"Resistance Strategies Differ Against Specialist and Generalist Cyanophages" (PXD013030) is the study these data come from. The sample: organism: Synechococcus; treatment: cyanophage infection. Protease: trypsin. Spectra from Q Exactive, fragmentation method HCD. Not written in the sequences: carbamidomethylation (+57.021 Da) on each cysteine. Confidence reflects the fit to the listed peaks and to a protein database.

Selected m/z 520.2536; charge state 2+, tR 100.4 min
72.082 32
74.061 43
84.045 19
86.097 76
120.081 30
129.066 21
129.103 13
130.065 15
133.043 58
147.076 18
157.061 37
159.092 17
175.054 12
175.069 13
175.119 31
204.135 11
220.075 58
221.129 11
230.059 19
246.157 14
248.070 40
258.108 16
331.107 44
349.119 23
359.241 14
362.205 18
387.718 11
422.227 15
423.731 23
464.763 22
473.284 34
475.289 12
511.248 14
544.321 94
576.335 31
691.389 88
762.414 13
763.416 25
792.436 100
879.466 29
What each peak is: 792.436: y7; 544.321: y5; 691.389: y6; 86.097: L/I immonium; 220.075: a2; 133.043: a1; 331.107: b3-18; 74.061: T immonium; 248.070: b2; 473.284: y4; 175.119: y1; 120.081: F immonium; 879.466: y8; 349.119: b3; 230.059: b2-18; 246.157: y2; 511.248: prec-18(2+); 359.241: y3; 387.718: y7-18(2+)
Top hit: CSTFANLAR
P(correct): 0.99
Mods: only the fixed ones; Chemical formula: C43H70N14O14S; Calculated mass: 1038.4917 Da; Share of listed intensity explained: 68%; Bond coverage: 8 of 8; Measured neutral mass: 1038.493 Da; Order not shown by the fragments: none